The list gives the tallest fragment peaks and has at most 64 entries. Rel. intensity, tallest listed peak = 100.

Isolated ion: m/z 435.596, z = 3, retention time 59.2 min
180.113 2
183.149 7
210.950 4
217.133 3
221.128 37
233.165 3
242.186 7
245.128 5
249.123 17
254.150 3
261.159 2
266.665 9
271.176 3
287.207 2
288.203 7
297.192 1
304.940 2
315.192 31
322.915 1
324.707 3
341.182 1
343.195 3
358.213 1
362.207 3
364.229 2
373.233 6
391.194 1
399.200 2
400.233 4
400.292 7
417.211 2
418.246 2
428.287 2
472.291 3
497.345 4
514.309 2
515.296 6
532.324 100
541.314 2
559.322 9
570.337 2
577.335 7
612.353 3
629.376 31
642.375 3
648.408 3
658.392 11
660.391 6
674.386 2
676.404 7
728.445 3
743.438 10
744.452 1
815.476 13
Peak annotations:
288.203: y2
532.324: y4
266.665: y4++
629.376: y5
315.192: y5++
728.445: y6
815.476: y7
472.291: y8++
249.123: b2
362.207: b3
577.335: b5
676.404: b6
271.176: y2-NH3
418.246: y3-NH3
514.309: y4-H2O
515.296: y4-NH3
612.353: y5-NH3
559.322: b5-H2O
658.392: b6-H2O
221.128: a2
648.408: a6
217.133: int PF-CO
233.165: int FI-CO
242.186: int IK
245.128: int PF
261.159: int FI
358.213: int PFL
428.287: int IKSV
ID: TFIKSVPPFLR
Confidence: firm, 99%
Not ruled out: -
Share of listed intensity explained: 80% | Bonds covered: 7 of 10 | From protein: Chitinase-3-like protein 1 (CHI3L1, P36222) | Protein positions: 118-128 | Residues the ladder does not order: T1-F2, P8-F9, L10-R11

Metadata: This one is from Homo sapiens. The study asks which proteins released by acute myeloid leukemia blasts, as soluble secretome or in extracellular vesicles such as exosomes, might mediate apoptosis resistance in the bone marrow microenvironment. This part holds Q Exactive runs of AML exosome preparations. Exosomes/extracellular vesicles isolated from AML blast culture supernatants; proteins digested and analysed by LC-MS/MS on a Q Exactive. Sample details: material: exosomes (extracellular vesicles) from AML blasts; clinical group: acute myeloid leukemia; method: LC-MS/MS, Q Exactive. Proteins were proteolysed with trypsin. These are HCD spectra.